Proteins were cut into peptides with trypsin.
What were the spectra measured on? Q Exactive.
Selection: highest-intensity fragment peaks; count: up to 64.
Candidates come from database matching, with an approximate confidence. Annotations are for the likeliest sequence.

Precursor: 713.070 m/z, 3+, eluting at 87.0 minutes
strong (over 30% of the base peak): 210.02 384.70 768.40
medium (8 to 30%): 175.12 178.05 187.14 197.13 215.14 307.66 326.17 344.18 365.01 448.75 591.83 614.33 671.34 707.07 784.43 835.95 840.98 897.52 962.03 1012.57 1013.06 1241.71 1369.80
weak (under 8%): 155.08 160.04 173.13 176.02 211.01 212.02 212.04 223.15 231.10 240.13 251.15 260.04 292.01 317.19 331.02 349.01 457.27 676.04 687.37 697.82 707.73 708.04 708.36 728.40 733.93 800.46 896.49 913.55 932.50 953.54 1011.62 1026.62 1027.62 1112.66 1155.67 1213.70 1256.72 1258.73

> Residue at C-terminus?
R = arginine.

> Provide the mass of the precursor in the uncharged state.
Using (m/z − 1.00728) × 3, the mass is 2136.188 Da.

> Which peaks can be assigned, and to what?
155.08	internal PG
175.12	y1
187.14	a2
197.13	b2-H2O
215.14	b2
231.10	internal TE
307.66	y6²⁺
317.19	y3
326.17	b3-H2O
344.18	b3
384.70	y8²⁺
448.75	y9²⁺
457.27	b4
614.33	y6
671.34	y7
707.07	parent-H2O³⁺
733.93	b13²⁺
768.40	y8
784.43	y15²⁺
840.98	y16²⁺
896.49	y9
897.52	y17²⁺
962.03	y18²⁺
1011.62	b9
1012.57	y19²⁺
1112.66	b10
1241.71	b11
1369.80	b12

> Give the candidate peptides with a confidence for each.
{"LTELLLRTATEKPGPAEAAR": 0.99}

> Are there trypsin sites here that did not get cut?
1 (after R7).